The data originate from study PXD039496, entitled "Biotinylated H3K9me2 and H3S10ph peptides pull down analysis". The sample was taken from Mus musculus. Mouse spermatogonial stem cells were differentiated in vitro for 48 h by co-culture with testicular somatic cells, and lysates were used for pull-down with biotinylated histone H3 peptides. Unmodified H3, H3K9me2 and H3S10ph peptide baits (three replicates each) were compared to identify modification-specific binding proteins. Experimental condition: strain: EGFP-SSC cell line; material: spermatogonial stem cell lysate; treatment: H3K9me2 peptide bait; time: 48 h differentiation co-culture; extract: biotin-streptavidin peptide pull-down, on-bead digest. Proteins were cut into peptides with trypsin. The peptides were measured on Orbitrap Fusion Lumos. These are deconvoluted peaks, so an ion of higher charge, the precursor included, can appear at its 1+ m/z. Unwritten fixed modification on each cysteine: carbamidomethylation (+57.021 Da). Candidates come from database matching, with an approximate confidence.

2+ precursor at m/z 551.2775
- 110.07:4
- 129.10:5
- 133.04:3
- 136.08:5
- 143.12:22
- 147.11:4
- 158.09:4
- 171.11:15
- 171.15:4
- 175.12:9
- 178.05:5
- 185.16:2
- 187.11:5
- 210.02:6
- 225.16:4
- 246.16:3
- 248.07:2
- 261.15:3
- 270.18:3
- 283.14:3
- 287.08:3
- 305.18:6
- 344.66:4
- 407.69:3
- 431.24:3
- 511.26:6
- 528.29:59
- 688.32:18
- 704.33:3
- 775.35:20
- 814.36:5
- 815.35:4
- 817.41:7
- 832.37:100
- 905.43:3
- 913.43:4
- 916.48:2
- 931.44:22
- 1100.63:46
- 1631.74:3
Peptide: GLVGSCPGQAR (near certain, 99%)
Modified residues: only the fixed ones | Elemental formula: C44H76N16O15S | Calculated monoisotopic mass: 1100.5397 Da | Precursor error: +0.7 ppm | Measured neutral mass: 1100.540 Da | Order not shown by the fragments: G1-L2, G8-Q9
Assignments: y8 832.37 | y5 528.29 | y9 931.44 | a2 143.12 | y7 775.35 | y6 688.32 | b2 171.11 | y1 175.12 | y5-NH3 511.26 | y8-H2O 814.36 | y9-H2O 913.43 | y6++ 344.66 | y1-NH3 158.09 | y8-NH3 815.35 | y4 431.24 | int PGQ 283.14 | imm. C(cam) 133.04 | b3 270.18 | y8-H2O++ 407.69 | y2 246.16 | int SC 248.07